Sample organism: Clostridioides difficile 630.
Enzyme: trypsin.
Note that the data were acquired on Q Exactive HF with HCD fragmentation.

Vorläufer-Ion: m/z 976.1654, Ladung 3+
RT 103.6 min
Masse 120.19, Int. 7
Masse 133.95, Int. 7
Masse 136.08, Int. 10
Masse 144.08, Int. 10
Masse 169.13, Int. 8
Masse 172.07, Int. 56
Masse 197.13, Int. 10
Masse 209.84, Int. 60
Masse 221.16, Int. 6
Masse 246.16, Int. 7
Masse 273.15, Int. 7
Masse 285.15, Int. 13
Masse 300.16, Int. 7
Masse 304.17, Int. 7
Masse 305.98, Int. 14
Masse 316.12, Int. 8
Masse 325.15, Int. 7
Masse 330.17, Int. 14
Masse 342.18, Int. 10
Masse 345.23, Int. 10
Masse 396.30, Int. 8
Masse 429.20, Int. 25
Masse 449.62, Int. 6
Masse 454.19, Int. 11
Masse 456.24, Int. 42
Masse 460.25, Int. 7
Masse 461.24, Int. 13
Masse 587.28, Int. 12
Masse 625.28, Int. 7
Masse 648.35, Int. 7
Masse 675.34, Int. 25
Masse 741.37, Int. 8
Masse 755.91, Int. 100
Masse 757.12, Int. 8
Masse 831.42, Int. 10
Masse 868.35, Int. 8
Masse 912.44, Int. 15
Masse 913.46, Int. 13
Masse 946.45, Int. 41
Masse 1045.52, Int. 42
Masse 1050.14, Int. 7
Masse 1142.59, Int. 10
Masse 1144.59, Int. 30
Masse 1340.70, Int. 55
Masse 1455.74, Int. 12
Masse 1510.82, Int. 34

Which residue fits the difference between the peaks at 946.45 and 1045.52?
Between the peaks lies a gap of 99.07, matching valine (V), for which the residue mass is 99.07.

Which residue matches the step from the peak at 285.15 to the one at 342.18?
Between the peaks lies a gap of 57.03, matching glycine (G), for which the residue mass is 57.02.

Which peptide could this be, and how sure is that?
[+43.0058]-QIGEEVNVPSYIVDPVVVDELEDVAR
Match confidence: 90%

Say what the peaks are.
- y2, 246.16
- y3, 345.23
- y4, 460.25
- y7, 831.42
- y8, 946.45
- y9, 1045.52
- y10, 1144.59
- y12, 1340.70
- y13, 1455.74
- b1, 172.07
- b2, 285.15
- b3, 342.18
- b8, 912.44
- b3-NH3, 325.15
- b4-NH3, 454.19
- a1, 144.08
- int. VP-CO, 169.13
- int. VP, 197.13
- int. IGE, 300.16
- int. IGEE, 429.20
- int. PSYI, 461.24
- int. PSYIVD, 675.34
- immonium Y, 136.08